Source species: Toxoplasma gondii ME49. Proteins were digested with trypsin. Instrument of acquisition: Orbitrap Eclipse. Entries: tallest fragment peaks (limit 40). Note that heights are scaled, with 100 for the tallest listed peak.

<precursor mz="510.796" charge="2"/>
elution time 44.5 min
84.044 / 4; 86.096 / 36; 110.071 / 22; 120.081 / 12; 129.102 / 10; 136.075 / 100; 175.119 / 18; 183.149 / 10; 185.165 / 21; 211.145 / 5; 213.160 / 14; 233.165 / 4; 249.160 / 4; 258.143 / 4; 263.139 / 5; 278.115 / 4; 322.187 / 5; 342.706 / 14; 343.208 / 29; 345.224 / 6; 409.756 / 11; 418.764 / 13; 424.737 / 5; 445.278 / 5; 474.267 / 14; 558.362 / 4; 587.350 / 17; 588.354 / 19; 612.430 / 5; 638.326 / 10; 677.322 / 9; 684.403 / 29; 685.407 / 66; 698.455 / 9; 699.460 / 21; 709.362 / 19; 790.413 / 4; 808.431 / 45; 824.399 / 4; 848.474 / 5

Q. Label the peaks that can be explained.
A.
m/z 175.119: y1 +R
m/z 322.187: y2 +F
m/z 638.326: y5 +NTT
m/z 709.362: y6 +A
m/z 808.431: y7 +V
m/z 213.160: b2 +LV
m/z 790.413: y7-H2O
m/z 185.165: a2
m/z 86.096: L/I immonium
m/z 120.081: F immonium

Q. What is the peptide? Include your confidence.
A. LVVANTTFR (near certain)

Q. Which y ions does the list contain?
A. y1, y2, y5, y6 and y7.

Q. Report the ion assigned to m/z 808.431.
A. Ion: y7. m/z: 808.431. Corresponds to the last 7 residues (VANTTFR), charge 1+.

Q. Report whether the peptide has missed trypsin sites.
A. Missed sites: 0.